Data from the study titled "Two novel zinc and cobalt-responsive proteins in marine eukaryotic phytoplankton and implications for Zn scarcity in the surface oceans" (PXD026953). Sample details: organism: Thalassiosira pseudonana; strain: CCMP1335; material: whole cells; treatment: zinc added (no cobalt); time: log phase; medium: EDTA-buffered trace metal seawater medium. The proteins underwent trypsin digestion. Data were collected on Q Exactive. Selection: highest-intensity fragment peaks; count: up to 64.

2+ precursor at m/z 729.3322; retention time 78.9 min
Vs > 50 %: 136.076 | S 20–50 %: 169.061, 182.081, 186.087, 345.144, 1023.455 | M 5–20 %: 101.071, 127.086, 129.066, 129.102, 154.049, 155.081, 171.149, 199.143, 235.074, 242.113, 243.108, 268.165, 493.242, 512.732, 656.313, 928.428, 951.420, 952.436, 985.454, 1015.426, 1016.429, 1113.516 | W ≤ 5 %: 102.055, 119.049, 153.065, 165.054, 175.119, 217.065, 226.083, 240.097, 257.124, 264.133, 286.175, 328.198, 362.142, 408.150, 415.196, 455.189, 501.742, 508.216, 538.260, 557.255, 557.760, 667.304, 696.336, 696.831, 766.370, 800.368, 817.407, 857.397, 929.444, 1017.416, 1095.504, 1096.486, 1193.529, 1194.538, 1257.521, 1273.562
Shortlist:
1. GQGLDKEEQQYY [0.99]
Mods: none
Calculated mass: 1456.6470 Da
Error: +1.9 ppm
Backbone bonds with an ion: 6 of 11
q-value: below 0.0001
Observed mass: 1456.650 Da
Stretches of unproven order: G1-Q2, L4-E8
Fragment ions:
ion	m/z
immonium Q	101.07
immonium E	102.06
immonium Y	136.08
b2-NH3	169.06
y1	182.08
b2	186.09
b3-NH3	226.08
b3	243.11
int QQ	257.12
y2	345.14
y3-H2O	455.19
b10²⁺	557.26
b10²⁺+i	557.76
b8	857.40
b9	985.45
b10-H2O	1095.50
b10-NH3	1096.49
b10	1113.52